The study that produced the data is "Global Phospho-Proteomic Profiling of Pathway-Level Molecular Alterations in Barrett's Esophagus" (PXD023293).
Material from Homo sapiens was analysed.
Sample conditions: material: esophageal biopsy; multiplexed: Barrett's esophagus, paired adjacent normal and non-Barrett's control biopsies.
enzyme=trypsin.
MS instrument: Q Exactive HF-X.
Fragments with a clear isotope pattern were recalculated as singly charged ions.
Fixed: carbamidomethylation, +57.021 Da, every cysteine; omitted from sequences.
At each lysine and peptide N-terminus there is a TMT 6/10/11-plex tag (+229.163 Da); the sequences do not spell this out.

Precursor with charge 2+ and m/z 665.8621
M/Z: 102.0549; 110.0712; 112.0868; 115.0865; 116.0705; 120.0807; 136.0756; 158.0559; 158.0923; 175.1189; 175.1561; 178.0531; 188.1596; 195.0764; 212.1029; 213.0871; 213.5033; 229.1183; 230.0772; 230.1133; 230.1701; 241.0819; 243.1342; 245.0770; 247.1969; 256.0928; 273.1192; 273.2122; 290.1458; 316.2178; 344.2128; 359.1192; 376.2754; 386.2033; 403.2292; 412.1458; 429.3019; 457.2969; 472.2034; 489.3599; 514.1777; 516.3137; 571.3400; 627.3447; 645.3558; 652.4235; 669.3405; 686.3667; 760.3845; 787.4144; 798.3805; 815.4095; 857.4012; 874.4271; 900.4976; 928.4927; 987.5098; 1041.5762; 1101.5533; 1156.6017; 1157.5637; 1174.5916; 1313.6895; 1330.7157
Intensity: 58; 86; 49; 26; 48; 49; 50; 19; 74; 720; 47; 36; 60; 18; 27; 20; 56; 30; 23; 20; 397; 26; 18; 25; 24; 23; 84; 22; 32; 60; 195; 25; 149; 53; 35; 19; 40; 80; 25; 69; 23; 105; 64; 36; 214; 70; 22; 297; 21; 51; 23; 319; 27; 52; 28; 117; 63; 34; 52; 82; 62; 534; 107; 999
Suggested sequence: NLNDEILDR (secure, 99%)
Modifications: only the fixed ones | Chemical formula: C53[13C]4H96N15[15N]O20 | Calculated mass: 1329.7091 Da | Intensity explained: 72% | Bonds covered: 8 of 8 | From protein: Sulfotransferase 1B1 (SULT1B1, O43704) | Position in protein: 215-223 | Precursor neutral mass: 1329.710 Da | Stretches of unproven order: none
Marked peaks: 1330.7157 (prec), 175.1189 (y1), 230.1701 (whole tag), 815.4095 (b5), 686.3667 (b4), 645.3558 (y5), 344.2128 (b1), 928.4927 (b6), 516.3137 (y4), 273.1192 (y2-NH3), 1156.6017 (b8), 457.2969 (b2), 158.0923 (y1-NH3), 571.3400 (b3), 987.5098 (y8), 316.2178 (a1), 102.0549 (E immonium), 386.2033 (y3-NH3), 874.4271 (y7), 787.4144 (a5), 112.0868 (R-NH3 immonium), 429.3019 (a2), 627.3447 (y5-H2O), 403.2292 (y3), 1041.5762 (b7), 290.1458 (y2), 229.1183 (internal LD), 900.4976 (a6), 857.4012 (y7-NH3), 245.0770 (internal DE), 359.1192 (internal NDE), 472.2034 (internal LNDE), 230.0772 (internal ND), 798.3805 (b5-NH3), 669.3405 (b4-NH3), 760.3845 (y6), 243.1342 (internal EI)